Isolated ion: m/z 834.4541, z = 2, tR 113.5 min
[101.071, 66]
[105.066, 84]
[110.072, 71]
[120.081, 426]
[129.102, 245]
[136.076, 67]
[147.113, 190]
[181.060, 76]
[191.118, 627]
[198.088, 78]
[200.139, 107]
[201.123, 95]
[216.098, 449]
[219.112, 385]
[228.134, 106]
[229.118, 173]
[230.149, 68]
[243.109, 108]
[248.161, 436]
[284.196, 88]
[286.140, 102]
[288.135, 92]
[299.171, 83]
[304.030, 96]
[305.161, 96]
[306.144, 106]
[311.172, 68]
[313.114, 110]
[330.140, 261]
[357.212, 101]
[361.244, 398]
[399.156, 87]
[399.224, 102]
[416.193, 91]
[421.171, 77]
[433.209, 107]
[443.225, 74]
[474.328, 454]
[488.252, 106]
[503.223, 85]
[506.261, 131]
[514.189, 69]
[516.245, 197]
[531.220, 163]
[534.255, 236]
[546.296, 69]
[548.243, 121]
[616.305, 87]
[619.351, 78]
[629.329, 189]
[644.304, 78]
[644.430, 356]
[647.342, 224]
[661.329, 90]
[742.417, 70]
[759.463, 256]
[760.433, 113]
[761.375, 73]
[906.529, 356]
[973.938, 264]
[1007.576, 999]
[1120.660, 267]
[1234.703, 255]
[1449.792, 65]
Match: AFSQNITFDGIIITK [99%]
PTMs: none; Elemental formula: C77H122N18O23; Calculated mass: 1666.8930 Da; Precursor mass error: +0.4 ppm; Explained intensity: 72%; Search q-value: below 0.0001; From protein: Signal recognition particle receptor FtsY (ftsY, A0AAI8ML72); Protein positions: 226-240; Order taken from the database: A1-F2, G10-I11
Peak annotations:
Imm-Q	101.07
Imm-F	120.08
y1-H2O	129.10
y1	147.11
a2	191.12
SQ-H2O internal	198.09
NI-CO internal	200.14
SQ internal	216.10
b2	219.11
NI internal	228.13
y2-H2O	230.15
QN internal	243.11
y2	248.16
GII internal	284.20
DGI internal	286.14
b3-H2O	288.14
b3	306.14
SQN internal	330.14
y3	361.24
DGII internal	399.22
b4-H2O	416.19
TFDG internal	421.17
FDGI internal	433.21
SQNI internal	443.23
y4	474.33
b5-NH3	531.22
b5	548.24
b6-NH3	644.30
y6	644.43
b6	661.33
y7	759.46
y8	906.53
y9	1007.58
y10	1120.66
y11	1234.70
y13	1449.79

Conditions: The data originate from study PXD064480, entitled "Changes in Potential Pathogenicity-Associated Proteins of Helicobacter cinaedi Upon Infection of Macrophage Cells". The sample under study is from Helicobacter cinaedi CCUG 18818 = ATCC BAA-847. Digestion was done with trypsin. The mass spectrometer was Q Exactive HF.